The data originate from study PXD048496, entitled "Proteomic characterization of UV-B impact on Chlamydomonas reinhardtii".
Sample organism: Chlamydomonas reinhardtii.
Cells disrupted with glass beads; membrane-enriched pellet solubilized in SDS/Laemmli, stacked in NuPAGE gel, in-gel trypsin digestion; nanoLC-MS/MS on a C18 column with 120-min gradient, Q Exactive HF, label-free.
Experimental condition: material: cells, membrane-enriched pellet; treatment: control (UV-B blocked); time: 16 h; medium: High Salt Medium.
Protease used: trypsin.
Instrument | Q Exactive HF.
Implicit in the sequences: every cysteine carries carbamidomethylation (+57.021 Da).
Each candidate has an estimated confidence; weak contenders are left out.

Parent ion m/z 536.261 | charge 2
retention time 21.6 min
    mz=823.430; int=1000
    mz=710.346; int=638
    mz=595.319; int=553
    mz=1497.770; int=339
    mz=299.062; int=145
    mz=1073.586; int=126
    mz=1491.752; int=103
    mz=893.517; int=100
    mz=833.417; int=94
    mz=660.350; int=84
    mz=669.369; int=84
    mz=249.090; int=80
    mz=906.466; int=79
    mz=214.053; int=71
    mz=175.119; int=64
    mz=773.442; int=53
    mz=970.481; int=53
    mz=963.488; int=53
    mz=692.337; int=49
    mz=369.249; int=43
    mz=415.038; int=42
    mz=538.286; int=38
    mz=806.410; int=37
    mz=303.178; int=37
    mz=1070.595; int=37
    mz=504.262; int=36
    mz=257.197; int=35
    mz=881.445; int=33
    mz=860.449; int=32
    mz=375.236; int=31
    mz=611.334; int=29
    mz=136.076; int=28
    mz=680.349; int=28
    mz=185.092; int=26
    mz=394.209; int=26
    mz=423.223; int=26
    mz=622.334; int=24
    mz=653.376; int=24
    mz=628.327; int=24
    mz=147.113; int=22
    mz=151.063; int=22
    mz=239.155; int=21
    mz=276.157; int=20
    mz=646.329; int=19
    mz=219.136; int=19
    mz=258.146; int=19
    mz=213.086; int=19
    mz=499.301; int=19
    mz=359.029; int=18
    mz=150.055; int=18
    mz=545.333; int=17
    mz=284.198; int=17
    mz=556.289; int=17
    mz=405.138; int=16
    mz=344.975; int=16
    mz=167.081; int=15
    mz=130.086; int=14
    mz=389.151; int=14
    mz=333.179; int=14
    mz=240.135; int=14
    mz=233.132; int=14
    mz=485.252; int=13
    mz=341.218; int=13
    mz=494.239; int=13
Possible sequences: {"TM[Oxidation]IN[Deamidated]GYSIR": "confident"}
Chemical formula: C45H74N12O16S
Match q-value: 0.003
Protein match: Pherophorin domain-containing protein (CHLRE_09g396100v5, A0A2K3DD77)
Taxon: Chlamydomonas reinhardtii
Neutral mass: 1070.507 Da
Residues whose order the peaks leave open: T1-M2, G5-Y6, S7-I8
Peak assignments:
    mz=823.430; int=1000; annotation=y7
    mz=710.346; int=638; annotation=y6
    mz=595.319; int=553; annotation=y5
    mz=1497.770; int=339; annotation=unassigned
    mz=299.062; int=145; annotation=unassigned
    mz=1073.586; int=126; annotation=unassigned
    mz=1491.752; int=103; annotation=unassigned
    mz=893.517; int=100; annotation=unassigned
    mz=833.417; int=94; annotation=unassigned
    mz=660.350; int=84; annotation=unassigned
    mz=669.369; int=84; annotation=unassigned
    mz=249.090; int=80; annotation=b2
    mz=906.466; int=79; annotation=y8-CH4SO
    mz=214.053; int=71; annotation=unassigned
    mz=175.119; int=64; annotation=y1
    mz=773.442; int=53; annotation=unassigned
    mz=970.481; int=53; annotation=unassigned
    mz=963.488; int=53; annotation=unassigned
    mz=692.337; int=49; annotation=y6-H2O
    mz=369.249; int=43; annotation=unassigned
    mz=415.038; int=42; annotation=unassigned
    mz=538.286; int=38; annotation=unassigned
    mz=806.410; int=37; annotation=y7-NH3
    mz=303.178; int=37; annotation=unassigned
    mz=1070.595; int=37; annotation=unassigned
    mz=504.262; int=36; annotation=precursor-CH4SO++
    mz=257.197; int=35; annotation=unassigned
    mz=881.445; int=33; annotation=unassigned
    mz=860.449; int=32; annotation=unassigned
    mz=375.236; int=31; annotation=y3
    mz=611.334; int=29; annotation=unassigned
    mz=136.076; int=28; annotation=imm. Y
    mz=680.349; int=28; annotation=unassigned
    mz=185.092; int=26; annotation=b2-CH4SO
    mz=394.209; int=26; annotation=unassigned
    mz=423.223; int=26; annotation=unassigned
    mz=622.334; int=24; annotation=unassigned
    mz=653.376; int=24; annotation=unassigned
    mz=628.327; int=24; annotation=unassigned
    mz=147.113; int=22; annotation=unassigned
    mz=151.063; int=22; annotation=unassigned
    mz=239.155; int=21; annotation=unassigned
    mz=276.157; int=20; annotation=unassigned
    mz=646.329; int=19; annotation=unassigned
    mz=219.136; int=19; annotation=unassigned
    mz=258.146; int=19; annotation=unassigned
    mz=213.086; int=19; annotation=unassigned
    mz=499.301; int=19; annotation=unassigned
    mz=359.029; int=18; annotation=unassigned
    mz=150.055; int=18; annotation=unassigned
    mz=545.333; int=17; annotation=unassigned
    mz=284.198; int=17; annotation=unassigned
    mz=556.289; int=17; annotation=unassigned
    mz=405.138; int=16; annotation=unassigned
    mz=344.975; int=16; annotation=unassigned
    mz=167.081; int=15; annotation=unassigned
    mz=130.086; int=14; annotation=unassigned
    mz=389.151; int=14; annotation=unassigned
    mz=333.179; int=14; annotation=unassigned
    mz=240.135; int=14; annotation=unassigned
    mz=233.132; int=14; annotation=unassigned
    mz=485.252; int=13; annotation=unassigned
    mz=341.218; int=13; annotation=unassigned
    mz=494.239; int=13; annotation=unassigned